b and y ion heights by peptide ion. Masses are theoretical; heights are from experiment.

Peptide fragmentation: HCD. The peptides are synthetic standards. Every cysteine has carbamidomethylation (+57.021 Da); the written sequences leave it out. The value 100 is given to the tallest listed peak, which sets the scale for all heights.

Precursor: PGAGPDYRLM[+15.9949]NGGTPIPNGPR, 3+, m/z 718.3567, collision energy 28
155.081 56 = b2
175.119 7 = y1
226.119 44 = b3
270.648 9 = y5²⁺
283.140 32 = b4
375.716 13 = y7²⁺
426.240 3 = y8²⁺
443.236 3 = y4
464.238 4 = b9²⁺
495.220 26 = b6
537.755 4 = b10²⁺
540.283 56 = y11²⁺
540.289 56 = y5
594.777 6 = b11²⁺
623.288 3 = b12²⁺
651.798 6 = b13²⁺
702.322 21 = b14²⁺
748.394 9 = y14²⁺
750.426 84 = y7
807.391 8 = b16²⁺
829.925 79 = y15²⁺
851.473 7 = y8
887.439 9 = y16²⁺
908.495 8 = y9
927.468 7 = b9
935.965 55 = y17²⁺
964.476 71 = y18²⁺
999.994 49 = y19²⁺
1028.505 100 = y20²⁺
1079.559 6 = y11
1302.590 5 = b13
1403.637 5 = b14

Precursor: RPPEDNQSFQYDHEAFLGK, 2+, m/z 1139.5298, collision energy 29
204.134 4 = y2
254.161 13 = b2
317.218 7 = y3
464.287 14 = y4
480.257 5 = b4
535.324 23 = y5
595.283 42 = b5
664.366 14 = y6
801.425 38 = y7
807.850 17 = b13²⁺
872.372 56 = b14²⁺
907.890 98 = b15²⁺
916.452 10 = y8
981.424 100 = b16²⁺
1037.966 69 = b17²⁺
1061.479 10 = y18²⁺
1066.477 35 = b18²⁺
1079.516 5 = y9
1199.544 9 = b10
1362.607 9 = b11
1477.634 34 = b12
1614.693 5 = b13
1683.776 9 = y14
1743.736 9 = b14

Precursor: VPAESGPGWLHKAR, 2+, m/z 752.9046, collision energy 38
175.119 50 = y1
197.128 49 = b2
246.156 29 = y2
268.166 21 = b3
374.251 35 = y3
397.208 14 = b4
511.310 77 = y4
554.804 16 = y10²⁺
619.325 19 = y11²⁺
624.394 53 = y5
703.370 61 = y13²⁺
810.473 26 = y6
867.495 25 = y7
964.548 84 = y8
1021.569 62 = y9
1108.601 100 = y10
1237.644 58 = y11
1308.681 90 = y12